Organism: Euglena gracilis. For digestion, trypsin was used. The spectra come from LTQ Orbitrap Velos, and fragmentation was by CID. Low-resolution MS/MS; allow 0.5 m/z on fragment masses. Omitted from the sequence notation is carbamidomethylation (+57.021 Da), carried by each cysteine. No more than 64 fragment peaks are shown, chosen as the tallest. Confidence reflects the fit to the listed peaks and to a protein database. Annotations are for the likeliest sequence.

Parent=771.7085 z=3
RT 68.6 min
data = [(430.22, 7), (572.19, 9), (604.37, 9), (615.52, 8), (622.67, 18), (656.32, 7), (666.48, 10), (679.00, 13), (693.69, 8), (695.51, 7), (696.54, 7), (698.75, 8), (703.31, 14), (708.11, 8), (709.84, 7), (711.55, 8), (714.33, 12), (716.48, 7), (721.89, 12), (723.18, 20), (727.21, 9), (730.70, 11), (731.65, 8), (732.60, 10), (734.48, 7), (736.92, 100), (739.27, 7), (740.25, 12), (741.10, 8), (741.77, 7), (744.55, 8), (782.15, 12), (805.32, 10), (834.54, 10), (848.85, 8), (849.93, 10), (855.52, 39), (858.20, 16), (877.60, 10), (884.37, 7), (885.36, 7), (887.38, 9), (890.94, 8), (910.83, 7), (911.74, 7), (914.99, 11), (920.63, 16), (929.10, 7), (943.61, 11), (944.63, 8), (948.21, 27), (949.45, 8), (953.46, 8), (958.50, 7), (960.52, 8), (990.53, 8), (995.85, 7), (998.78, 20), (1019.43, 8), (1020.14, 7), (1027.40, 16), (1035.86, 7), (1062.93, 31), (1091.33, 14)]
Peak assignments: 604.37 (y7+), 740.25 (y14++), 834.54 (b8+), 990.53 (b9+), 732.60 (b13++), 782.15 (b14++), 855.52 (b15++), 948.21 (b17++), 998.78 (b18++), 1027.40 (b19++), 1062.93 (b20++), 1091.33 (b21++)
Potential peptides:
* AGPYGQIFRPDNFVFGQTGAGN: confident, 99%
Modified residues: none; Monoisotopic mass: 2312.0974 Da; Precursor mass error: +2.7 ppm; Intensity explained: 27%; Cleavages seen: 10 of 21; Precursor neutral mass: 2312.104 Da